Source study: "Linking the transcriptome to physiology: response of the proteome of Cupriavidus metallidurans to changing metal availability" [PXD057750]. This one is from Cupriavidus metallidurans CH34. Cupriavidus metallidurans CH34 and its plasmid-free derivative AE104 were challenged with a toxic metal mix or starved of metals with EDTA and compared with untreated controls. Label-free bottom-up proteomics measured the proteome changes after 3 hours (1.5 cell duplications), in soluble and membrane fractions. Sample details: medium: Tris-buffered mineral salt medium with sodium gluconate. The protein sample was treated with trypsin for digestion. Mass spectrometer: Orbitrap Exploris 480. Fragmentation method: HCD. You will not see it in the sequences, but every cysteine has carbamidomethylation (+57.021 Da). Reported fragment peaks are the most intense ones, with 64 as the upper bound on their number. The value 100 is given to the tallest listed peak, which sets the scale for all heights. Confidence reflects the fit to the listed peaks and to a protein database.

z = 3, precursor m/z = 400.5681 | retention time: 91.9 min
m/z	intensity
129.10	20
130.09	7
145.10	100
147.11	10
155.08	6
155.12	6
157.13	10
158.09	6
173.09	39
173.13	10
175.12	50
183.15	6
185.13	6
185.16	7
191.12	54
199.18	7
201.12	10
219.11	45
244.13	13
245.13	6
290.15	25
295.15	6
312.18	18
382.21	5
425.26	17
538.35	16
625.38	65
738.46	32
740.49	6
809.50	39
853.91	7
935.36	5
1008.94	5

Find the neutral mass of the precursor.
1198.682 Da, i.e. (m/z − 1.00728) × 3.

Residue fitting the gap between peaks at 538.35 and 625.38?
With a residue mass of 87.03, serine (S) matches the gap of 87.03.

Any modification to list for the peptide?
No modifications to list.

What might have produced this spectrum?
TAAFALSLLHR
Confidence in the match: 99%
Alternative assignments: none

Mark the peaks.
175.12: y1
312.18: y2
425.26: y3
538.35: y4
625.38: y5
738.46: y6
809.50: y7
173.09: b2
244.13: b3
158.09: y1-NH3
295.15: y2-NH3
155.08: b2-H2O
145.10: a2
157.13: internal AL-CO
173.13: internal LS-CO
185.13: internal AL
191.12: internal AF-CO
201.12: internal LS
219.11: internal AF
290.15: internal AAF

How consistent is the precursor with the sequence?
Calculated m/z 400.5680 implies an error of +0.2 ppm.

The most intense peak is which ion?
The identity of the m/z 145.10 peak is a2: the first 2 residues (TA), charge 1+, minus CO.

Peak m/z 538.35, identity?
The ion observed at m/z 538.35 is y4. It represents the last 4 residues (LLHR), charge 1+.

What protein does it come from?
ATP-dependent RNA helicase, specific for 23S rRNA (dbpA, Q1LCI3), residues 58 to 68.